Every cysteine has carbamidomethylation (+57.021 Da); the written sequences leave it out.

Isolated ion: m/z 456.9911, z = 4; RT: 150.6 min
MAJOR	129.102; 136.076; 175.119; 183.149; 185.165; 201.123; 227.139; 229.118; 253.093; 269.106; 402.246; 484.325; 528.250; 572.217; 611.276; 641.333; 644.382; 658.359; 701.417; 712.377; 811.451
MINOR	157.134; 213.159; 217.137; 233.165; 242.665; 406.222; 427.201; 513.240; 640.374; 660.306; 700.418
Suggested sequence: FLHDFPGTVVAITHDR, probability 99%
Modifications: none
Error: +1.9 ppm
Bonds covered: 8 of 15
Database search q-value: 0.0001
Taxon: Pseudomonas putida
Order taken from the database: F1-D4, P6-V9, H14-D15
Fragment assignments:
175.119,y1
233.165,a2
406.222,y7++
427.201,y3
513.240,b4
528.250,y4
641.333,y5
660.306,b5
712.377,y6
811.451,y7

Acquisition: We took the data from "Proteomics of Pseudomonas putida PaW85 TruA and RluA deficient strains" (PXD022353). This sample is of Pseudomonas putida KT2440 origin. The sample: strain: PaW85 (KT2440 isogenic); material: whole cells; genotype: rluA deletion; medium: M9 glucose + casamino acids; time: mid-log phase. The sample was digested using trypsin. These spectra were measured on LTQ Orbitrap XL.